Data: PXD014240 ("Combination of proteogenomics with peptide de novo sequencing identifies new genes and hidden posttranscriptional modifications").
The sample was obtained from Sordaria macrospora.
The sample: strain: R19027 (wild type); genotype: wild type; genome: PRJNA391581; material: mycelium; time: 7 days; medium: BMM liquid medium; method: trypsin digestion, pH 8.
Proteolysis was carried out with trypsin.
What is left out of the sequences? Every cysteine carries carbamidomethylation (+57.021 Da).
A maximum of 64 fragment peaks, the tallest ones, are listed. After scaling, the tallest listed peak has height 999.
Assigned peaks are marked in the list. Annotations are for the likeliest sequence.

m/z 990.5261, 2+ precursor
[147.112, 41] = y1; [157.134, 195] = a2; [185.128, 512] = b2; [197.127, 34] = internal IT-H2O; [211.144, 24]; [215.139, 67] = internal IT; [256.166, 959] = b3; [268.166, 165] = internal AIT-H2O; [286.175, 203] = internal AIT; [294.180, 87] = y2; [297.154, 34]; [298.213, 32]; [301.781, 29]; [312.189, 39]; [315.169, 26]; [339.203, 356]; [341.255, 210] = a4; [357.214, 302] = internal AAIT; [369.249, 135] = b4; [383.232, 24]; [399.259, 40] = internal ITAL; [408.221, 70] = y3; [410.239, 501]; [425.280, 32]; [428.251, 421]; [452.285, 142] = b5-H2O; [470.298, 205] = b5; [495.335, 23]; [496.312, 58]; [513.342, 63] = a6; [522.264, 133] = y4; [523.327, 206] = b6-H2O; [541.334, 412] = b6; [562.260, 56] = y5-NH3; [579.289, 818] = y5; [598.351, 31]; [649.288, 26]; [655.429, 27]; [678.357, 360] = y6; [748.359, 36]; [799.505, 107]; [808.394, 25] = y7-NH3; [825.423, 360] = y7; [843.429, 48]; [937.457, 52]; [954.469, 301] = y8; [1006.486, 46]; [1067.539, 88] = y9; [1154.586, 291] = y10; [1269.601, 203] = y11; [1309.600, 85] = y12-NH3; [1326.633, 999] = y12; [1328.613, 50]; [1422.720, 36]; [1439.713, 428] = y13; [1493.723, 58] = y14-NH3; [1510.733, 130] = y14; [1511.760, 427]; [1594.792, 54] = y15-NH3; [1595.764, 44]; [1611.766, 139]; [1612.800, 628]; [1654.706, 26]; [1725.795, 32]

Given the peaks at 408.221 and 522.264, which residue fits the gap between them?
A difference of 114.043 is observed; it matches asparagine (N), residue mass 114.043.

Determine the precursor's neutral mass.
Mass (neutral) 1979.038 Da, computed as (m/z − 1.00728) × 2.

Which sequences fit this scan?
1. LAAITALGDSLEFVGNNFK (near certain)

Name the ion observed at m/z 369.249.
Identity of m/z 369.249: b4 - the first 4 residues (LAAI), charge 1+.

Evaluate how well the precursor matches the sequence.
The theoretical m/z is 990.5255, which gives an error of +0.6 ppm.